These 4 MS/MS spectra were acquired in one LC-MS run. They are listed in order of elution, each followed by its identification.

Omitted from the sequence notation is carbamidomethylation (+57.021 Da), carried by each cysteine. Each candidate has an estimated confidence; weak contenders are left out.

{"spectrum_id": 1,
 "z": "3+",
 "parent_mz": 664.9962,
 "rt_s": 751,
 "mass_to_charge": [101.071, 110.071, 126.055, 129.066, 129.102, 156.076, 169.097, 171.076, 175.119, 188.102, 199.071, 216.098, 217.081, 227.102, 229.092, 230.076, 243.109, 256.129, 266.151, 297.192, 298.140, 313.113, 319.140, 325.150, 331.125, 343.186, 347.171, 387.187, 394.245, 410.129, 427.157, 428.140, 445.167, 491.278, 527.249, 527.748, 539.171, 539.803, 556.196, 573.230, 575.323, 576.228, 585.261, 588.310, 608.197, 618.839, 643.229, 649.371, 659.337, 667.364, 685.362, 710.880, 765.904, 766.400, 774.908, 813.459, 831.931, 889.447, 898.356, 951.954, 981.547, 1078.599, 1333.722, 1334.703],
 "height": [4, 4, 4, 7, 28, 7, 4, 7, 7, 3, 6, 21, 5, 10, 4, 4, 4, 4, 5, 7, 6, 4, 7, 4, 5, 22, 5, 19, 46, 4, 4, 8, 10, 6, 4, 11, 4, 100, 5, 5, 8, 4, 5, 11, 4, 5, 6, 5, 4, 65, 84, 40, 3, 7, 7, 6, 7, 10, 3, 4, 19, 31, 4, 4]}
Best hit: TNN[Deamidated]NQSPSAPPAKPPSTQR
Certainty: fairly high, 95%
Calculated mass: 1991.9661 Da | Precursor mass error: +0.3 ppm
Peak assignments: 539.803 [y10 2+]; 685.362 [y6]; 667.364 [y13 2+]; 394.245 [int PPAK]; 710.880 [y14 2+]; 1078.599 [y10]; 343.186 [y6 2+]; 216.098 [b2]; 981.547 [y9]; 588.310 [y5]; 889.447 [y17 2+]; 445.167 [b4]; 575.323 [y11 2+]; 428.140 [b4-NH3]; 831.931 [y16 2+]; 175.119 [y1]; 766.400 [y15-NH3 2+]; 774.908 [y15 2+]; 297.192 [int PAK]; 643.229 [b6-NH3]; 491.278 [y9 2+]; 813.459 [y7]; 199.071 [b2-NH3]; 266.151 [int APP]; 331.125 [b3]; 556.196 [b5-NH3]; 618.839 [y12 2+]; 573.230 [b5]; 101.071 [imm Q]; 1333.722 [y13]; 313.113 [b3-H2O]; 230.076 [int NN[Deamidated]]; 169.097 [int AP]; 243.109 [int NQ]; 427.157 [b4-H2O]; 256.129 [int PSA]; 188.102 [a2]; 765.904 [y15-H2O 2+]; 898.356 [b9-NH3]

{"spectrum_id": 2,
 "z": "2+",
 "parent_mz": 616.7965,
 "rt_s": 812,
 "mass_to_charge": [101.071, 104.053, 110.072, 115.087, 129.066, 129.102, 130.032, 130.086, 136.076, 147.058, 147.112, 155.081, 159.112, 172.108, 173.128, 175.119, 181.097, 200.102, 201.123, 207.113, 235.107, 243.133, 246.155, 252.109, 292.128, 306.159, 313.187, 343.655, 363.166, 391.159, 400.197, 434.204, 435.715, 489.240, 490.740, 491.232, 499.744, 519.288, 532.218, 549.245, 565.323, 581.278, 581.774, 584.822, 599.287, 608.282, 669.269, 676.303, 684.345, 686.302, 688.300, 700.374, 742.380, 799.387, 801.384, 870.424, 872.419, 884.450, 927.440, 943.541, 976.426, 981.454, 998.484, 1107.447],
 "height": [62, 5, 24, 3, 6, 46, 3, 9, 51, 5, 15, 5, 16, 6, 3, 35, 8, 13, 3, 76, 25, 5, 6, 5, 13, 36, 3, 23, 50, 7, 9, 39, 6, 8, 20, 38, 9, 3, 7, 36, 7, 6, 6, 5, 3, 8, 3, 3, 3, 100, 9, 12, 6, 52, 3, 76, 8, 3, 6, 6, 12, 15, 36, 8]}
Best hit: AYQAIHNEMR
Certainty: high, 99%
Calculated mass: 1231.5768 Da | Precursor mass error: +1.3 ppm
Peak assignments: 686.302 [y5]; 207.113 [a2]; 870.424 [y7]; 101.071 [imm Q]; 799.387 [y6]; 136.076 [imm Y]; 363.166 [b3]; 434.204 [b4]; 491.232 [y8-NH3 2+]; 306.159 [y2]; 549.245 [y4]; 998.484 [y8]; 175.119 [y1]; 235.107 [b2]; 110.072 [imm H]; 343.655 [y5 2+]; 490.740 [y8-H2O 2+]; 981.454 [y8-NH3]; 292.128 [int YQ]; 200.102 [int QA]; 400.197 [y6 2+]; 499.744 [y8 2+]; 608.282 [precursor-NH3 2+]; 532.218 [y4-NH3]; 581.774 [y9 2+ isotope]; 435.715 [y7 2+]; 581.278 [y9 2+]; 172.108 [int QA-CO]; 104.053 [imm M]; 252.109 [int HN]; 313.187 [int QAI]; 684.345 [b6]

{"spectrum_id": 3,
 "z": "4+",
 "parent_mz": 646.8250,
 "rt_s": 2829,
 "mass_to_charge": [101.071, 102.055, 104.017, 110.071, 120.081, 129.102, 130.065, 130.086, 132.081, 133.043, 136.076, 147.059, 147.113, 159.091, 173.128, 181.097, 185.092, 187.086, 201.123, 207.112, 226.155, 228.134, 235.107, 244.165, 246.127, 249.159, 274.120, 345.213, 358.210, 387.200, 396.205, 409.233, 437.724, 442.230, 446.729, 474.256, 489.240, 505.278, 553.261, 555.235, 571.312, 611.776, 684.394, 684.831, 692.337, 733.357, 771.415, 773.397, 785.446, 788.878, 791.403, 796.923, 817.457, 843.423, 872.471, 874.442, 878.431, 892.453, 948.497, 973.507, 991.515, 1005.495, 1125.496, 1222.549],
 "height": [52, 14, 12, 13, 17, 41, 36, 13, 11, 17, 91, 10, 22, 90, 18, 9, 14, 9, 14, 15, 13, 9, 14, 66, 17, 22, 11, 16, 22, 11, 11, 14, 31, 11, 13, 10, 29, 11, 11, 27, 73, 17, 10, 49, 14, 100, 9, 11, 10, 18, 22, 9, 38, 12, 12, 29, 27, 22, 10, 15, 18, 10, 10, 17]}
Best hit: TPLNHEVTVQPPGEDQAHYNLPK
Certainty: fairly high, 90%
Calculated mass: 2583.2718 Da | Precursor mass error: -0.3 ppm
Peak assignments: 733.357 [y13 2+]; 136.076 [imm Y]; 244.165 [y2]; 101.071 [imm Q]; 684.831 [y12 2+]; 129.102 [y1-H2O]; 437.724 [b8-H2O 2+]; 489.240 [y13 3+]; 874.442 [b8-H2O]; 892.453 [b8]; 791.403 [b7]; 147.113 [y1]; 991.515 [b9]; 788.878 [y14-NH3 2+]; 173.128 [int VT-CO]; 973.507 [b9-H2O]; 201.123 [int VT]; 102.055 [imm E]; 692.337 [b6]; 110.071 [imm H]; 226.155 [y2-H2O]; 446.729 [b8 2+]; 130.086 [y1-NH3]; 396.205 [b7 2+]; 387.200 [b7-H2O 2+]; 773.397 [b7-H2O]; 228.134 [int LN]; 181.097 [b2-H2O]; 771.415 [y6]

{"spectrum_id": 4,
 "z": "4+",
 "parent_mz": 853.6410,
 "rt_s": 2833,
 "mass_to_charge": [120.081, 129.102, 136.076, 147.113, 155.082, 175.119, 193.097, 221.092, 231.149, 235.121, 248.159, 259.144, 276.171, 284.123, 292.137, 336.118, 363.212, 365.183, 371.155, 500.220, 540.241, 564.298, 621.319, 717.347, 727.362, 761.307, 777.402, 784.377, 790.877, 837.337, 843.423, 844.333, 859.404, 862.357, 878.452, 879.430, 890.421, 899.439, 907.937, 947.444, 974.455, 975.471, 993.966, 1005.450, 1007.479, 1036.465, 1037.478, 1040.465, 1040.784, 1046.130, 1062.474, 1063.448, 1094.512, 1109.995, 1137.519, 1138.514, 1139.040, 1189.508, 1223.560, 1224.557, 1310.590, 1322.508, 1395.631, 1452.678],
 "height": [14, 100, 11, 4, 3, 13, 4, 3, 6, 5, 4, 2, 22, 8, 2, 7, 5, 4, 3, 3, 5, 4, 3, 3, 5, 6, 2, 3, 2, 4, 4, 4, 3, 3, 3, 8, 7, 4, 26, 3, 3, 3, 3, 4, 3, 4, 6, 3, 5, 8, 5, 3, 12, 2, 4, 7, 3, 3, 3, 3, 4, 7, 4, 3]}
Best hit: FKPGESFGGETSNSGDPHKGFSVDYYNTTTKG
Certainty: fairly high, 90%
Calculated mass: 3410.5327 Da | Precursor mass error: +0.6 ppm
Peak assignments: 907.937 [y16 2+]; 276.171 [b2]; 120.081 [imm F]; 1094.512 [y20 2+]; 136.076 [imm Y]; 1046.130 [y30 3+]; 284.123 [int PGE]; 890.421 [b9-NH3]; 1037.478 [y19 2+]; 363.212 [int PHK]; 1062.474 [y9]; 1036.465 [b10]; 1137.519 [b11]; 1395.631 [y12]; 899.439 [y16-NH3 2+]; 1452.678 [y13]; 993.966 [y18 2+]; 371.155 [int PGES]; 1224.557 [b12]; 621.319 [y6]; 947.444 [y8]; 859.404 [y15 2+]; 784.377 [y7]; 259.144 [b2-NH3]; 790.877 [y14 2+]

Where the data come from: Origin (species): Homo sapiens. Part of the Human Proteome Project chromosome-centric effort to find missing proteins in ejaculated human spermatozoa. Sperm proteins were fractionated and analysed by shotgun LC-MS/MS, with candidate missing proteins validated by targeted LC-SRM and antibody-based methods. The sample: material: ejaculated spermatozoa. Fragmentation was done with HCD.